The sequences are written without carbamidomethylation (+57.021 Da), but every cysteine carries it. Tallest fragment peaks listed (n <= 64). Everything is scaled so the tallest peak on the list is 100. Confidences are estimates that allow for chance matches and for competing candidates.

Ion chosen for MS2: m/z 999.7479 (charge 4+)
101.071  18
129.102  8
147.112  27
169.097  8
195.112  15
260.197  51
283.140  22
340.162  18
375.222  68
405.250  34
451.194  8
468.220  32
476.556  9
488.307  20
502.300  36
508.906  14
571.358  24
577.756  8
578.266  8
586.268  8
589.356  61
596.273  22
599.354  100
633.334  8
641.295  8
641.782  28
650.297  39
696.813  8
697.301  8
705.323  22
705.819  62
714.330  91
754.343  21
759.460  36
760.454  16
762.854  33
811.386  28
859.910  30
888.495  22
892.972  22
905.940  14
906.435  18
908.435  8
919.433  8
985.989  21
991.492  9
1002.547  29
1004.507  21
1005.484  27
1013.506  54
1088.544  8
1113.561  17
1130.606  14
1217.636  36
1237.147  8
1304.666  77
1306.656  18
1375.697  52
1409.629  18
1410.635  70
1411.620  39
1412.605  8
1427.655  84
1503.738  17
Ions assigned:
- y1, 147.112
- y2, 260.197
- y3, 375.222
- y4, 488.307
- y5, 589.356
- y7, 759.460
- y8, 888.495
- y9, 1002.547
- y10, 1130.606
- y11, 1217.636
- y12, 1304.666
- y13, 1375.697
- y19(2+), 985.989
- b9(2+), 586.268
- b10(2+), 650.297
- b11, 1427.655
- b11(2+), 714.330
- b11(3+), 476.556
- b12(2+), 762.854
- b12(3+), 508.906
- b13(2+), 811.386
- b14(2+), 859.910
- b15(2+), 908.435
- b17(2+), 1013.506
- y1-H2O, 129.102
- b5-H2O, 641.295
- b9-NH3(2+), 577.756
- b10-NH3(2+), 641.782
- b11-H2O, 1409.629
- b11-NH3, 1410.635
- b11-H2O(2+), 705.323
- b11-NH3(2+), 705.819
- b12-NH3(2+), 754.343
- b17-H2O(2+), 1004.507
- b19-H2O(2+), 1088.544
- a1, 101.071
- PA internal, 169.097
- PP internal, 195.112
- PAN internal, 283.140
- PANG internal, 340.162
- PPPI internal, 405.250
- PANGQ internal, 468.220
- PPPPI internal, 502.300
- PPPPPI internal, 599.354
Proposed peptide: QQQHHQQQQQQPPPPPIPANGQQASSQNEGLTIDLK (confident, 99%)
Mods: none
Chemical formula: C169H267N55O58
Monoisotopic mass: 3994.9634 Da
Mass error: -0.2 ppm
Explained intensity: 83%
From protein: Non-POU domain-containing octamer-binding protein (NONO, Q15233)
Protein positions: 25-60

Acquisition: Sampled organism(s): Homo sapiens. The sample: material: cultured cells; method: SILAC triplex (light, medium, heavy), Q Exactive HCD DDA; mixed cell types: embryonic stem cells, embryonic stem cell-derived MSC, bone marrow-derived MSC; extract: chromatin-bound protein fraction; fraction: 6. Fragmentation by HCD.